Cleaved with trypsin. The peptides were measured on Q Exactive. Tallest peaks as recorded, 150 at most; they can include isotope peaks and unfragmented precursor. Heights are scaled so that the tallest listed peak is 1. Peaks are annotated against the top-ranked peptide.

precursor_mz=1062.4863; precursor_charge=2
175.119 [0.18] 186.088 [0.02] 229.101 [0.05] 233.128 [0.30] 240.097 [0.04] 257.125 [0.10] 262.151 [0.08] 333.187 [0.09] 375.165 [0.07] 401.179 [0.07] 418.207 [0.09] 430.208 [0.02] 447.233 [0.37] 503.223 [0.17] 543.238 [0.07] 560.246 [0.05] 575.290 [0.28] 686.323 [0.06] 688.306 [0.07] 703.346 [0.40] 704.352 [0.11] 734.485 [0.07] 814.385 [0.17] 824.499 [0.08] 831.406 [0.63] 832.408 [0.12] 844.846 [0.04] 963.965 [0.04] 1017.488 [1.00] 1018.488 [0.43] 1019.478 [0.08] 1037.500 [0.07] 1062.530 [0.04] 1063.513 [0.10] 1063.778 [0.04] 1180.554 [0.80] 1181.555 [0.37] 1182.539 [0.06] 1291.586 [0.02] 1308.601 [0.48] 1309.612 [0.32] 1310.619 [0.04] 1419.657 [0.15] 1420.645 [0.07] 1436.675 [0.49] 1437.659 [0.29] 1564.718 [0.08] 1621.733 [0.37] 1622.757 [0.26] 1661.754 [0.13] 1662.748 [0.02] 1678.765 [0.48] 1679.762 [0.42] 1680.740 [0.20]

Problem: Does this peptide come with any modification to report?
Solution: No, there is none to report.

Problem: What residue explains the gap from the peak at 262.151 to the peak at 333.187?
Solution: Gap of 71.036 observed, consistent with residue mass 71.037 for alanine (A).

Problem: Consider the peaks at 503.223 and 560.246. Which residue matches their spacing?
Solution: Gap of 57.023 observed, consistent with residue mass 57.021 for glycine (G).

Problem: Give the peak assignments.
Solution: 175.119 y(1)+, 186.088 b(3)+, 257.125 internal QQ, 262.151 y(2)+, 333.187 y(3)+, 375.165 internal GGPY, 401.179 internal QNAS, 430.208 y(4)-NH3+, 447.233 y(4)+, 503.223 b(6)+, 560.246 b(7)+, 575.290 y(5)+, 686.323 y(6)-NH3+, 688.306 b(8)+, 703.346 y(6)+, 704.352 y(6)+ M+1, 814.385 y(7)-NH3+, 831.406 y(7)+, 832.408 y(7)+ M+1, 1017.488 y(8)+, 1018.488 y(8)+ M+1, 1180.554 y(9)+, 1181.555 y(9)+ M+1, 1291.586 y(10)-NH3+, 1308.601 y(10)+, 1309.612 y(10)+ M+1, 1310.619 y(10)+ M+2, 1419.657 y(11)-NH3+, 1436.675 y(11)+, 1564.718 y(12)+, 1621.733 y(13)+, 1661.754 y(14)-NH3+, 1662.748 y(14)-NH3+ M+1, 1678.765 y(14)+, 1679.762 y(14)+ M+1

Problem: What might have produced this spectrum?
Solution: AGGPYGGQQQYWQQQNASR, secure

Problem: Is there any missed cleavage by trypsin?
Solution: Missed sites: 0.